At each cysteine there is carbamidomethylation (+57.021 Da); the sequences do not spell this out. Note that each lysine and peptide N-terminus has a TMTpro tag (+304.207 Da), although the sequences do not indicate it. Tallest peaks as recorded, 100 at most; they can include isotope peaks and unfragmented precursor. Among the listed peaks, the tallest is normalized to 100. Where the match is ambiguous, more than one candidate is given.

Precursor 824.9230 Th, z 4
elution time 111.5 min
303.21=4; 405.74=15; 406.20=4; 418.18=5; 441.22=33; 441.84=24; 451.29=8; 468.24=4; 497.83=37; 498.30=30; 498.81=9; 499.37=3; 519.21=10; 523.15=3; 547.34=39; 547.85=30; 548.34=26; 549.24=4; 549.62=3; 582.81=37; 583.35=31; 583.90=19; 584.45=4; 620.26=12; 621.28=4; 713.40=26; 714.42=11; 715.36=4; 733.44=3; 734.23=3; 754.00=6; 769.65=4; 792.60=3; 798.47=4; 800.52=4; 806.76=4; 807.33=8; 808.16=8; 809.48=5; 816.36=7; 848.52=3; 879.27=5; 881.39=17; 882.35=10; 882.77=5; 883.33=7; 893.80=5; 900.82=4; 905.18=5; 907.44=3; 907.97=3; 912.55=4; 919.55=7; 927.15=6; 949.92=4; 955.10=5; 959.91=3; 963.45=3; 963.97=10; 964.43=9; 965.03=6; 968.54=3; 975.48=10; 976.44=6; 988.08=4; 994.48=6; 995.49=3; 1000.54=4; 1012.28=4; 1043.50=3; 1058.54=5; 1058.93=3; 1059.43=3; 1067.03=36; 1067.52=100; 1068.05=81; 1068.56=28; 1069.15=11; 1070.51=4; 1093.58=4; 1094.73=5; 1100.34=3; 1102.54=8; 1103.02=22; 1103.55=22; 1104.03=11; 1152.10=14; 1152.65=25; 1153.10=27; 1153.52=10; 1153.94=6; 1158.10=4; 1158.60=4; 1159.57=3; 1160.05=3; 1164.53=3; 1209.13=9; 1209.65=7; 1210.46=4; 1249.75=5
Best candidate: YMNPAIVAPDAFDIIDLSAGGQLTTDQR
How sure: high
Alternative assignments: n/a
Modified residues: only the fixed ones
Chemical formula: C139[13C]7H231N35[15N]2O47S
Calculated monoisotopic mass: 3295.6719 Da
Matched intensity: 38%
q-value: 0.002
Neutral mass: 3295.663 Da
Order taken from the database: M2-N3, P9-A19, G20-Q22, Q27-R28
Marked peaks:
1067.52,y20²⁺
547.34,b7²⁺
582.81,b8²⁺
497.83,b6²⁺
441.22,b5²⁺
713.40,b3
1103.02,y21²⁺
881.39,b5
405.74,b4²⁺
1152.10,y22²⁺
620.26,y5
714.42,b3 M+1
975.48,y9
519.21,y4
882.35,b5 M+1
994.48,b6
418.18,y3
468.24,b1
621.28,y5 M+1
1093.58,b7
303.21,y2
733.44,y6
995.49,b6 M+1
1164.53,b8

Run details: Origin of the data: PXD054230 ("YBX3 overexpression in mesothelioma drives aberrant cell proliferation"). The sample analysed here came from Homo sapiens. The sample: material: cultured cells; mixed conditions: mesothelioma patient-derived cell lines 7T, 8T, 13T and healthy primary control cells. Proteins were proteolysed with trypsin. Fragmentation by CID; spectra measured on Orbitrap Fusion Lumos. Fragments were measured at unit resolution, so match them within 0.5 m/z.